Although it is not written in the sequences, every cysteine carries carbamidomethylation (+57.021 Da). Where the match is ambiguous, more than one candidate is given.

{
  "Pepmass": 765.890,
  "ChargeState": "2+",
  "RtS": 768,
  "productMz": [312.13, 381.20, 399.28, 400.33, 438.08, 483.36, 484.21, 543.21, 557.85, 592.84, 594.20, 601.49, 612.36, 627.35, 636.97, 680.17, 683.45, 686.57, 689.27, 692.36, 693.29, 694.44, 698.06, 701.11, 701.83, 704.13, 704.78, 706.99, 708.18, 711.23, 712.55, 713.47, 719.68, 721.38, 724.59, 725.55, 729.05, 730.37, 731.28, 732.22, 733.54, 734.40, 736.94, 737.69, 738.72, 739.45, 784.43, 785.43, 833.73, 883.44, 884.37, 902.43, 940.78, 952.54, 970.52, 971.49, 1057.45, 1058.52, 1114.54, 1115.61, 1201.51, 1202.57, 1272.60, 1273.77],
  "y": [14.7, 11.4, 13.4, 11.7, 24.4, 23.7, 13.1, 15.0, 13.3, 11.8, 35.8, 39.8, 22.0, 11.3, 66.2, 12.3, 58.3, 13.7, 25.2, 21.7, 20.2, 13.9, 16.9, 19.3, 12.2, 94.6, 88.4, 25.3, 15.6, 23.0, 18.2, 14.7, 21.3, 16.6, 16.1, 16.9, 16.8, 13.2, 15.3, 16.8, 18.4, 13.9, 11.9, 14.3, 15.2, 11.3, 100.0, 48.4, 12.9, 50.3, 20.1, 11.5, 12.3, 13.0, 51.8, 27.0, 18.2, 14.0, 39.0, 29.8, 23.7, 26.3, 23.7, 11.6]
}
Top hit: EEASGSSVTAEEAK[+4.0251]K[+4.0251]
Posterior probability: 99%
PTMs: a SILAC label on K14 and a SILAC label on K15; Cleavages seen: 10 of 14; Protein: X-ray repair cross-complementing protein 5 (XRCC5, P13010)
Identified fragments: 312.13 b3-H2O, 483.36 y4, 543.21 b6-H2O, 557.85 y11^2, 601.49 y12^2, 612.36 y5, 636.97 y13^2, 683.45 y6, 784.43 y7, 785.43 y7 13C, 883.44 y8, 884.37 y8 13C, 952.54 y9-H2O, 970.52 y9, 971.49 y9 13C, 1057.45 y10, 1058.52 y10 13C, 1114.54 y11, 1115.61 y11 13C, 1201.51 y12, 1272.60 y13, 1273.77 y13 13C

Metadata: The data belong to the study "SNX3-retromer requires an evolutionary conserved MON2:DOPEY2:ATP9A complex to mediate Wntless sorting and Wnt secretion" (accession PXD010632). The specimen is from Homo sapiens. Digestion: trypsin. Spectra from LTQ Orbitrap Velos, fragmentation method CID. Fragment tolerance: 0.5 m/z.